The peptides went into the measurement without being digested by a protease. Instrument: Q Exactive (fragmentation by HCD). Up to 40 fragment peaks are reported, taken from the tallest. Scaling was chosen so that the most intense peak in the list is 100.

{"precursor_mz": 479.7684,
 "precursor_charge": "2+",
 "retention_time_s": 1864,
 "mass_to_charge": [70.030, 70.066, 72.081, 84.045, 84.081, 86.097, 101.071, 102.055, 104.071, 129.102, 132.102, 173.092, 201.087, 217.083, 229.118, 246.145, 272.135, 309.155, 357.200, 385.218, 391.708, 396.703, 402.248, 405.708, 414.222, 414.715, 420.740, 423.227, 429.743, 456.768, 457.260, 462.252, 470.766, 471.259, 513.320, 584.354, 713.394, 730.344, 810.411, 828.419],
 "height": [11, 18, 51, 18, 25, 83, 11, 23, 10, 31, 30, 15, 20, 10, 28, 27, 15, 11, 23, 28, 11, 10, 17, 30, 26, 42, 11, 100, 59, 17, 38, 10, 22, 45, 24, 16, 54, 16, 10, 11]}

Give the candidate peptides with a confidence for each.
{"RDLKAENL": 0.99}

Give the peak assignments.
86.097 is Imm-L/I | 713.394 is b6 | 471.259 is p-NH3 2+ | 132.102 is y1 | 405.708 is b7-NH3 2+ | 385.218 is b3 | 229.118 is y2-NH3 | 246.145 is y2 | 414.222 is b7 2+ | 84.081 is Imm-K-NH3 | 102.055 is Imm-E | 357.200 is b6 2+ | 470.766 is p-H2O 2+ | 201.087 is int AE | 84.045 is Imm-E-H2O | 584.354 is b5 | 272.135 is b2 | 173.092 is int AE-CO | 810.411 is b7-NH3

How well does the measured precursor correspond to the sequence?
Taking 479.7694 as the calculated m/z, the error equals -2.2 ppm.

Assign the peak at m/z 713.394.
It is b6 at m/z 713.394: the first 6 residues (RDLKAE), charge 1+.